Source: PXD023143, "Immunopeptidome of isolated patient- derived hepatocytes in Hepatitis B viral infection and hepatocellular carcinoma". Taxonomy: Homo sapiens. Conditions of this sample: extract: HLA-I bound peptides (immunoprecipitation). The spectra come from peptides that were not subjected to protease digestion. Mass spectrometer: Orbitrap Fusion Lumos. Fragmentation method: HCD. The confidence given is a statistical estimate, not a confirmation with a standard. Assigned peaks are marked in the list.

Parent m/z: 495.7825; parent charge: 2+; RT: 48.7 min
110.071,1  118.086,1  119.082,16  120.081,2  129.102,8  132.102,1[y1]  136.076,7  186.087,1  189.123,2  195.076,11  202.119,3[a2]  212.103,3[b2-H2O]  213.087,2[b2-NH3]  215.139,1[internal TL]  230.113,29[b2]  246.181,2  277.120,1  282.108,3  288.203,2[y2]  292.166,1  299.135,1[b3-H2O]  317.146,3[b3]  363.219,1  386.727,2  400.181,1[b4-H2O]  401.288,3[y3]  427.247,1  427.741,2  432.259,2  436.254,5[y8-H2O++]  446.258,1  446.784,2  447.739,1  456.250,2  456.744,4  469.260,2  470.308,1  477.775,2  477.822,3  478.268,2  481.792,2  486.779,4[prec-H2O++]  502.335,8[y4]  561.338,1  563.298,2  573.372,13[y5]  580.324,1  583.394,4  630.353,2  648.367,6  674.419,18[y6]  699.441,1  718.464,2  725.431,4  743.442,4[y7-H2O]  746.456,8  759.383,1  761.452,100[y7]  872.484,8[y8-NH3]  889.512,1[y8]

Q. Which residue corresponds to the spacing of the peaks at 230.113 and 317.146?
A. The match is serine (S): gap 87.033, residue mass 87.032.

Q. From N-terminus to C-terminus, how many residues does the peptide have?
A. 9 residues long.

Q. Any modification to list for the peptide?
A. No.

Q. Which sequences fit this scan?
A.
  TQSTATLRI - confident, 99%